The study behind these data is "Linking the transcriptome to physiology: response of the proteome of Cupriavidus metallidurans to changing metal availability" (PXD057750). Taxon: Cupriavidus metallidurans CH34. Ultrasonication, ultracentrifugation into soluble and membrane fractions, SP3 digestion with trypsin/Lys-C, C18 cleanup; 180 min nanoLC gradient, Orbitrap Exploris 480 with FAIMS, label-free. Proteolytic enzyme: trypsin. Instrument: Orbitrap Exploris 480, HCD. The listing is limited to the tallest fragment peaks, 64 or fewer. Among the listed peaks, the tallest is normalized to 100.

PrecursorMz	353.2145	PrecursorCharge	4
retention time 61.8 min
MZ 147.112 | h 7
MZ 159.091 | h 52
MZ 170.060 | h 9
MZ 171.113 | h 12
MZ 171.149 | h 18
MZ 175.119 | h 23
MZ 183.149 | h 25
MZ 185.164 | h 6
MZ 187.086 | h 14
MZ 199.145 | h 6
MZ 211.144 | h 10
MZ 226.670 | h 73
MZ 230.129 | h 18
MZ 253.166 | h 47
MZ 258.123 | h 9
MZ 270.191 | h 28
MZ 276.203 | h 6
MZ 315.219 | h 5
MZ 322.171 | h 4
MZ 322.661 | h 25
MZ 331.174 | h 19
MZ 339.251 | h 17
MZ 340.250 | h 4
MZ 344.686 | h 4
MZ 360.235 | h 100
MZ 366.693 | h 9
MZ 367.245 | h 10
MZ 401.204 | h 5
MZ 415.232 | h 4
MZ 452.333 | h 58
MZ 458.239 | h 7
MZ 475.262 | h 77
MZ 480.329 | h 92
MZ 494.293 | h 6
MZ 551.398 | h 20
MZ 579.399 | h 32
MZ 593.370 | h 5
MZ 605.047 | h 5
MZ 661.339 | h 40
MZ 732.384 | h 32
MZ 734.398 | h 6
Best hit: LRPIVVAWNK(cm)R, 75%; or something else, 25%
Observed mass: 1408.829 Da
Peak labels: {"y1": 175.119, "y3": 475.262, "y3³⁺": 159.091, "y4": 661.339, "y4²⁺": 331.174, "y5": 732.384, "y5²⁺": 366.693, "b2": 270.191, "b3": 367.245, "b4": 480.329, "b5": 579.399, "y3-NH3": 458.239, "y4-NH3²⁺": 322.661, "b2-NH3": 253.166, "a3": 339.251, "a4": 452.333, "int(VA)": 171.113, "int(VV-CO)": 171.149, "int(PI-CO)": 183.149, "int(VV)": 199.145, "int(PI)": 211.144, "int(AW-CO)": 230.129, "int(AW)": 258.123}